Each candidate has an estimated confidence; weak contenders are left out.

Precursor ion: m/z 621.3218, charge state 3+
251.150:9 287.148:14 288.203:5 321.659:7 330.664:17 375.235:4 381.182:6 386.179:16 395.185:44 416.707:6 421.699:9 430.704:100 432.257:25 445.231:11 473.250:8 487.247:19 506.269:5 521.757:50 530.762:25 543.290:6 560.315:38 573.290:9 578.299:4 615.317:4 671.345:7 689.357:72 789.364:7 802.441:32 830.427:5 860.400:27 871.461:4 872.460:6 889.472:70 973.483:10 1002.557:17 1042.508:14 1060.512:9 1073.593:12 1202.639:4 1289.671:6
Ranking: {"HLGHQSEALSIEQGSLR": "99%"}
PTMs: none | Elemental formula: C78H128N26O27 | Calculated mass: 1860.9442 Da | Measured neutral mass: 1860.944 Da
Assignments: b2 at 251.15 | b5^2+ at 287.15 | y2 at 288.20 | b6-H2O^2+ at 321.66 | b6^2+ at 330.66 | y3 at 375.24 | b7-H2O^2+ at 386.18 | b7^2+ at 395.19 | b8-H2O^2+ at 421.70 | b8^2+ at 430.70 | y4 at 432.26 | b4 at 445.23 | b9^2+ at 487.25 | b10-H2O^2+ at 521.76 | b10^2+ at 530.76 | y5-NH3 at 543.29 | y5 at 560.32 | b5 at 573.29 | b11-H2O^2+ at 578.30 | parent-H2O^3+ at 615.32 | y6-H2O at 671.35 | y6 at 689.36 | b7 at 789.36 | y7 at 802.44 | b8 at 860.40 | y8-H2O at 871.46 | y8 at 889.47 | b9 at 973.48 | y9 at 1002.56 | b10-H2O at 1042.51 | b10 at 1060.51 | y10 at 1073.59 | y11 at 1202.64 | y12 at 1289.67

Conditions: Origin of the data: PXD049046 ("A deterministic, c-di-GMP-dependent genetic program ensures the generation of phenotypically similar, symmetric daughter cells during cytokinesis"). Origin (species): Myxococcus xanthus. Conditions of this sample: material: cells; treatment: biotin 100 µM and cephalexin 35 µg/ml; time: 4 h; medium: 1% CTT liquid medium; extract: streptavidin enrichment of biotinylated proteins, on-bead tryptic digest. Digestion was done with trypsin. Spectra from Orbitrap Exploris 480, fragmentation method HCD.